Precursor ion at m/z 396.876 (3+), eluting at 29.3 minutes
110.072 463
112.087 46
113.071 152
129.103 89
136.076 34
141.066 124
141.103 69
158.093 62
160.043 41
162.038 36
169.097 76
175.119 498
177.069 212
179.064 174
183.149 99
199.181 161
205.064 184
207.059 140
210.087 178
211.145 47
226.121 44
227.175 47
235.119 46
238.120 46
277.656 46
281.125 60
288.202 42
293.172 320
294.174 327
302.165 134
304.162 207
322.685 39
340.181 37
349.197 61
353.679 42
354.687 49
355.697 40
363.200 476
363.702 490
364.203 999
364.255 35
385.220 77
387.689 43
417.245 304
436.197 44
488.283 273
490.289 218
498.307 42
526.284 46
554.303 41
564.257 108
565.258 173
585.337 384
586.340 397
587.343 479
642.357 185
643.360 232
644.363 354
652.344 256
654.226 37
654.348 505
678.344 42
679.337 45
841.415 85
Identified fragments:
110.072: H immonium
112.087: R-NH3 immonium
158.093: y1-NH3
175.119: y1
235.119: b2
277.656: y4++
288.202: y2
417.245: y3
526.284: y9++
554.303: y4
841.415: y7
Possible sequences: {"HPLEGTHELR": "99%"}
Modifications: none
Chemical formula: C51H81N17O16
Calculated monoisotopic mass: 1187.6047 Da
Intensity explained: 16%
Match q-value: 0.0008
From protein: Zinc finger CCCH domain-containing protein 7A (ZC3H7A, Q8IWR0)
Residues: 434-443
Species: Homo sapiens

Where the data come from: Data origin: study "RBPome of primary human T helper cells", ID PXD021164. The sample was obtained from Homo sapiens. Recorded for this sample: material: induced regulatory CD4+ T cells; treatment: UV crosslinking; extract: oligo-dT RNA interactome capture eluate, RNase treated. Cleavage enzyme: trypsin. The measurements used Q Exactive HF as the mass spectrometer and HCD for fragmentation.